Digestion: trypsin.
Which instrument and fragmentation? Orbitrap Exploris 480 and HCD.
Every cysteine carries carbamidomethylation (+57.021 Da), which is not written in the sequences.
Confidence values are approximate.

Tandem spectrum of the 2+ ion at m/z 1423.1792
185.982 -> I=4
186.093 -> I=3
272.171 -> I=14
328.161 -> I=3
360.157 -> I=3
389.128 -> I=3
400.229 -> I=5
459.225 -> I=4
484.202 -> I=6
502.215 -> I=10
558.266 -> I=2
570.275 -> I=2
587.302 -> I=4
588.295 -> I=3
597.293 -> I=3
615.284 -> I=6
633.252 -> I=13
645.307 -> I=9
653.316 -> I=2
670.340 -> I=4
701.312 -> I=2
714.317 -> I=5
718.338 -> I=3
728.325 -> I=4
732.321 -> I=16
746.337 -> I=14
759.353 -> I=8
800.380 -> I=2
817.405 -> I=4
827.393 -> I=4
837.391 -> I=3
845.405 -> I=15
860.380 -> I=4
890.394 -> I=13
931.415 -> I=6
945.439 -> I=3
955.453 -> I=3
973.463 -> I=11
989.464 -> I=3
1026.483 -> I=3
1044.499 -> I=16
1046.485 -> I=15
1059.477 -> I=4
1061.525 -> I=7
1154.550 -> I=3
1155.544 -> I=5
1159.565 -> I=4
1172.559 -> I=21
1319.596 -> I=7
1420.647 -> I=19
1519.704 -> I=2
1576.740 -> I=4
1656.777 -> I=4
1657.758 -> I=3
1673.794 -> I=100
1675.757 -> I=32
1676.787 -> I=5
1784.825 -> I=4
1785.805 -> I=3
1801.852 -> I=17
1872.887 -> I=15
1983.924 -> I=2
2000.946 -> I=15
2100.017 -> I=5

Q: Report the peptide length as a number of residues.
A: The peptide is 27 residues long.

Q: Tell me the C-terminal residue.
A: It is arginine (R).

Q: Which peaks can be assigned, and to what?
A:
* 1673.794 = y16
* 1172.559 = b11
* 1420.647 = y13
* 1801.852 = y17
* 1044.499 = b10
* 1872.887 = y18
* 1046.485 = y10
* 845.405 = b8
* 2000.946 = y19
* 272.171 = y2
* 746.337 = b7
* 890.394 = y8
* 973.463 = b9
* 502.215 = b5
* 645.307 = y6
* 759.353 = y7
* 1319.596 = y12
* 484.202 = b5-H2O
* 2100.017 = y20
* 400.229 = y3
* 827.393 = b8-H2O
* 1159.565 = y11
* 728.325 = b7-H2O
* 1576.740 = y15
* 1784.825 = y17-NH3
* 817.405 = a8
* 459.225 = internal DLMV
* 588.295 = y5
* 1026.483 = b10-H2O
* 1154.550 = b11-H2O
* 837.391 = y16^2
* 360.157 = internal DLM
* 989.464 = y9
* 597.293 = b6-H2O
* 389.128 = internal SGED
* 955.453 = b9-H2O
* 718.338 = a7
* 328.161 = internal QAQ
* 1983.924 = y19-NH3
* 1519.704 = y14

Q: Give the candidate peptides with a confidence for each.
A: ISGEDLMVQAQPGVTCLGVMNGGMQPR (prob. 99%)

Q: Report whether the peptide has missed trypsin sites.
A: No missed cleavages.

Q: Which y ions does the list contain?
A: y2, y3, y5, y6, y7, y8, y9, y10, y11, y12, y13, y14, y15, y16, y17, y18, y19 and y20.

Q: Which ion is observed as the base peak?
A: You are looking at y16 at m/z 1673.794, which corresponds to the last 16 residues (PGVTCLGVMNGGMQPR), charge 1+.

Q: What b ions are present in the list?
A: b5, b7, b8, b9, b10 and b11.